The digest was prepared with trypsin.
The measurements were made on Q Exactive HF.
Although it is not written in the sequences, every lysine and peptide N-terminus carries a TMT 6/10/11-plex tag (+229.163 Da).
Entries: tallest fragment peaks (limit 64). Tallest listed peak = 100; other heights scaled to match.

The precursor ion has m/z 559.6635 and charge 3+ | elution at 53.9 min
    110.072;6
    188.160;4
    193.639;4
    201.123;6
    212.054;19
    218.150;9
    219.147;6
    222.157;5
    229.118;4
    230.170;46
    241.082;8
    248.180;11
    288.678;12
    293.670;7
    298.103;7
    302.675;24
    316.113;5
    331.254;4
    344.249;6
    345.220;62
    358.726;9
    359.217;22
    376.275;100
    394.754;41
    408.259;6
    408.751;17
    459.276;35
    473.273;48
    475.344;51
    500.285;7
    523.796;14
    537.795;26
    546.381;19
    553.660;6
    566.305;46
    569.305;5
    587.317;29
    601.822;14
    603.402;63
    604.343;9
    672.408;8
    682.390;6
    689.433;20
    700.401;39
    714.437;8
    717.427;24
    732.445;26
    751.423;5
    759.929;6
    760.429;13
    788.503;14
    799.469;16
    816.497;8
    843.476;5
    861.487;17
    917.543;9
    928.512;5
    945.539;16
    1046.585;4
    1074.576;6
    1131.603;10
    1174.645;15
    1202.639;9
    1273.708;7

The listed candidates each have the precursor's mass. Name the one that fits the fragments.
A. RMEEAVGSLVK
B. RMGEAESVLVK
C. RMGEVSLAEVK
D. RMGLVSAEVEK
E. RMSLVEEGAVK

E fits best.

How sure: confident, 99%
Annotated peaks:
376.275 → y(1)
603.402 → y(4)
475.344 → y(2)
473.273 → b(6)(2+)
566.305 → b(8)(2+)
230.170 → intact tag
700.401 → b(4)-NH3
587.317 → b(3)-NH3
537.795 → b(7)(2+)
732.445 → y(5)
302.675 → b(3)(2+)
717.427 → b(4)
359.217 → b(4)(2+)
689.433 → a(4)
546.381 → y(3)
408.751 → b(5)(2+)
861.487 → y(6)
945.539 → b(6)
799.469 → b(5)-NH3
1174.645 → a(9)
601.822 → b(9)(2+)
788.503 → a(5)
1131.603 → b(8)
604.343 → b(3)
917.543 → a(6)
1202.639 → b(9)
714.437 → y(5)-H2O
816.497 → b(5)
293.670 → b(3)-H2O(2+)
500.285 → b(2)-NH3
298.103 → internal-EEG-H2O
1273.708 → y(10)-H2O
553.660 → p-H2O(3+)
1074.576 → b(7)
201.123 → internal-SL
928.512 → b(6)-NH3
843.476 → y(6)-H2O
316.113 → internal-EEG
1046.585 → a(7)
193.639 → b(1)(2+)
229.118 → internal-VE